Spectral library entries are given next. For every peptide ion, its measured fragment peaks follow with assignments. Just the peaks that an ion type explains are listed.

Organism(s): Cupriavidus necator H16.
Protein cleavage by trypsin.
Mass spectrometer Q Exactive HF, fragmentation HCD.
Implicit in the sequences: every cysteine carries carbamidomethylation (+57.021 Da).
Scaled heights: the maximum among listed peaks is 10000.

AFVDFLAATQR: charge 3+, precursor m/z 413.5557
86.097; 8848 [imm(L/I)]
115.087; 649 [int. AA-CO]
120.081; 9707 [imm(F)]
143.081; 634 [int. AA]
157.133; 194 [int. LA-CO]
173.092; 192 [int. AT]
175.119; 2101 [y1]
185.128; 196 [int. LA]
191.118; 4844 [a2]
202.616; 590 [y3++]
215.103; 1179 [int. VD]
219.113; 3025 [b2]
219.149; 775 [int. FV-CO]
229.129; 569 [y4-H2O++]
230.114; 475 [int. TQ]
233.165; 646 [int. FL-CO]
235.108; 884 [int. DF-CO]
247.144; 216 [int. FV]
261.159; 701 [int. FL]
263.103; 1355 [int. DF]
264.648; 566 [y5-H2O++]
286.151; 667 [y2-NH3]
303.178; 1475 [y2]
318.181; 562 [b3]
332.196; 256 [int. FLA]
362.171; 1757 [int. FVD]
376.186; 585 [int. DFL]
387.200; 757 [y3-NH3]
404.225; 4648 [y3]
433.208; 1774 [b4]
447.223; 570 [int. DFLA]
457.252; 903 [y4-H2O]
458.236; 259 [y4-NH3]
475.262; 6997 [y4]
509.240; 219 [int. FVDF]
528.289; 1316 [y5-H2O]
546.299; 10000 [y5]
552.282; 697 [a5]
580.275; 1063 [b5]
641.371; 488 [y6-H2O]
659.385; 1140 [y6]
693.360; 462 [b6]
806.451; 620 [y7]
921.477; 807 [y8]
Chance of being right: 99%

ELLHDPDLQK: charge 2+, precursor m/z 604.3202
84.045; 2350 [imm(E-H2O)]
84.081; 3145 [imm(K-NH3)]
86.097; 9487 [imm(L/I)]
101.071; 2754 [imm(Q)]
110.072; 9292 [imm(H)]
129.102; 6821 [y1-H2O]
130.086; 3086 [y1-NH3]
147.113; 5850 [y1]
215.139; 6226 [a2]
225.123; 962 [b2-H2O]
242.150; 1166 [int. LQ]
243.134; 5625 [b2]
251.150; 2001 [int. LH]
253.093; 3838 [int. HD]
257.161; 1495 [y2-H2O]
258.145; 3955 [y2-NH3]
275.172; 1838 [y2]
366.178; 1731 [int. LHD]
388.255; 2998 [y3]
426.715; 6641 [y7++]
454.231; 1454 [int. PDLQ]
465.174; 1259 [int. HDPD]
465.282; 900 [a4]
475.267; 1481 [b4-H2O]
483.256; 3682 [y8++]
493.277; 1541 [b4]
583.303; 1735 [y5-NH3]
590.294; 4875 [b5-H2O]
595.315; 5742 [prec-H2O++]
600.335; 10000 [y5]
608.304; 4216 [b5]
715.362; 4609 [y6]
802.375; 2578 [b7-H2O]
820.385; 2629 [b7]
852.422; 4202 [y7]
915.456; 932 [b8-H2O]
933.473; 2047 [b8]
965.507; 1141 [y8]
1061.527; 1032 [b9]
Chance of being right: 99%

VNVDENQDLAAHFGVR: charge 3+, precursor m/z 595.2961
175.119; 3152 [y1]
186.124; 2996 [a2]
197.092; 2296 [b2-NH3]
214.119; 10000 [b2]
216.098; 1597 [int. EN-CO]
217.082; 1340 [int. DE-CO]
226.082; 1102 [int. EN-H2O]
244.093; 2029 [int. EN]
245.077; 922 [int. DE]
331.209; 1652 [y3]
372.151; 2195 [int. ENQ]
471.221; 1307 [int. NQDL]
478.278; 2537 [y4]
614.316; 1820 [y11++]
615.337; 3650 [y5]
669.832; 950 [y12-H2O++]
670.329; 1320 [y12-NH3++]
678.838; 1831 [y12++]
686.373; 4487 [y6]
727.840; 1145 [y13-NH3++]
736.350; 4236 [y13++]
757.410; 5176 [y7]
777.376; 850 [y14-NH3++]
785.884; 2068 [y14++]
842.909; 939 [y15++]
843.411; 1152 [y15++ M+1]
870.495; 3108 [y8]
985.522; 3748 [y9]
1113.580; 1113 [y10]
Chance of being right: 99%

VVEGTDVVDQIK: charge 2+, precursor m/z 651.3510
102.055; 247 [imm(E)]
129.102; 563 [y1-H2O]
130.086; 382 [y1-NH3]
147.113; 926 [y1]
159.077; 267 [int. GT]
171.149; 10000 [a2]
199.144; 5127 [b2]
201.123; 507 [int. VE-CO]
229.118; 724 [int. VE]
260.197; 334 [y2]
286.140; 201 [int. VEG]
328.187; 381 [b3]
343.161; 237 [int. VDQ]
370.245; 260 [y3-H2O]
371.228; 277 [y3-NH3]
388.255; 753 [y3]
403.146; 220 [int. EGTD]
503.282; 1622 [y4]
583.271; 368 [b6-H2O]
601.282; 272 [b6]
602.351; 2032 [y5]
701.419; 1065 [y6]
816.446; 1277 [y7]
917.494; 676 [y8]
956.505; 314 [y9-H2O]
974.515; 3044 [y9]
1085.547; 1566 [y10-H2O]
1103.558; 4441 [y10]
1202.626; 353 [y11]
Chance of being right: 99%

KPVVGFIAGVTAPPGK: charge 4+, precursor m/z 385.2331
120.081; 5498 [imm(F)]
129.102; 4656 [y1-H2O]
130.086; 1703 [y1-NH3]
145.097; 586 [int. TA-CO]
147.113; 3096 [y1]
155.081; 454 [int. PG]
157.134; 666 [int. IA-CO]
169.134; 685 [int. PV-CO]
173.092; 704 [int. TA]
185.128; 563 [int. IA]
186.124; 500 [y2-H2O]
197.129; 847 [int. PV]
199.624; 3262 [y4++]
204.135; 1941 [y2]
270.145; 1523 [int. TAP]
283.176; 522 [y3-H2O]
301.187; 5669 [y3]
307.213; 595 [b3-H2O]
325.223; 1338 [b3]
380.230; 580 [y4-H2O]
398.240; 10000 [y4]
424.292; 515 [b4]
469.278; 1212 [y5]
481.314; 2303 [b5]
500.288; 511 [int. PVVGF]
570.325; 1635 [y6]
628.382; 4971 [b6]
726.416; 582 [y8]
741.467; 1339 [b7]
812.502; 759 [b8]
869.525; 2308 [b9]
Chance of being right: 99%